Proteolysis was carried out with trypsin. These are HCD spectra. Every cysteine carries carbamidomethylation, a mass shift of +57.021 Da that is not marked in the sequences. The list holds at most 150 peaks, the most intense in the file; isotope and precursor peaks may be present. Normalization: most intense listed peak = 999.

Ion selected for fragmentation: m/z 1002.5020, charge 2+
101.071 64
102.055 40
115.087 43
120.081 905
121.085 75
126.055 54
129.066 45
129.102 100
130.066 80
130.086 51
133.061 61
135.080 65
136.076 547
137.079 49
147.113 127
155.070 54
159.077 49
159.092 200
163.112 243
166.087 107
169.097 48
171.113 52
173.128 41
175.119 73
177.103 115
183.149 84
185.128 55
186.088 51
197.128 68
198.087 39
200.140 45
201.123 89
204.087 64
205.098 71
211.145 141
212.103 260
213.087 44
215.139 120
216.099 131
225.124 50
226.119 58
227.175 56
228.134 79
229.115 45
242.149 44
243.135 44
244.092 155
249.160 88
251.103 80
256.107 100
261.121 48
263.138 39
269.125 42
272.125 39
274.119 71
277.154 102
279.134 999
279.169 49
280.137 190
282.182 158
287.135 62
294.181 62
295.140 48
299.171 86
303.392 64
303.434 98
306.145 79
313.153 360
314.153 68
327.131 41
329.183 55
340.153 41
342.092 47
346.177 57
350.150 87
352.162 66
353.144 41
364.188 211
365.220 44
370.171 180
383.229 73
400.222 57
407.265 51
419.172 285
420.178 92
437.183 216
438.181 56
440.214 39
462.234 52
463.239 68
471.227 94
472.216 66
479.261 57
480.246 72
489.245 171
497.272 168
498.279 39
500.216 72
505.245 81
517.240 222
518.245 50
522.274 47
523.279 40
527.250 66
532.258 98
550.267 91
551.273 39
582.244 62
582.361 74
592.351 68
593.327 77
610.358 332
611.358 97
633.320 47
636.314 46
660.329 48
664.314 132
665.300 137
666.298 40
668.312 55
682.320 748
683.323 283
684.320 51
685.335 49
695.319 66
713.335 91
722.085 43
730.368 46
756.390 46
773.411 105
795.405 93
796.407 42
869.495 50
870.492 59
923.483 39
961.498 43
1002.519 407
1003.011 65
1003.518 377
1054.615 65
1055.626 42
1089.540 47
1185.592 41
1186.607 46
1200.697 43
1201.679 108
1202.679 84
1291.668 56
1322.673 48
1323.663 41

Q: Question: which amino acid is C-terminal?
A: Phenylalanine, written F.

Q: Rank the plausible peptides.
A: WSYLYPLATNIPNTGFF
Assignment confidence: 0.99
Lower-ranked matches: none

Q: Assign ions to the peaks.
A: 166.087 (y1), 313.153 (y2), 370.171 (y3), 471.227 (y4), 682.320 (y6), 795.405 (y7), 1291.668 (y12), 274.119 (b2), 437.183 (b3), 550.267 (b4), 713.335 (b5), 923.483 (b7), 1322.673 (b11), 664.314 (y6-H2O), 665.300 (y6-NH3), 256.107 (b2-H2O), 419.172 (b3-H2O), 532.258 (b4-H2O), 695.319 (b5-H2O), 522.274 (a4), 685.335 (a5), 269.125 (internal-ATN-H2O), 282.182 (internal-PLA), 287.135 (internal-ATN), 306.145 (internal-TGF), 329.183 (internal-TNI), 346.177 (internal-SYL-H2O), 364.188 (internal-SYL), 383.229 (internal-PLAT), 400.222 (internal-LATN), 497.272 (internal-PLATN), 517.240 (internal-PNTGF), 527.250 (internal-SYLY), 610.358 (internal-PLATNI), 120.081 (Imm-F), 136.076 (Imm-Y), 159.092 (Imm-W), 121.085 (Imm-F M+1), 137.079 (Imm-Y M+1), 314.153 (y2 M+1), 420.178 (b3-H2O M+1), 498.279 (internal-PLATN M+1), 518.245 (internal-PNTGF M+1), 551.273 (b4 M+1), 611.358 (internal-PLATNI M+1), 666.298 (y6-NH3 M+1), 683.323 (y6 M+1), 684.320 (y6 M+2), 796.407 (y7 M+1)

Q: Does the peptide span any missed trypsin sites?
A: Zero.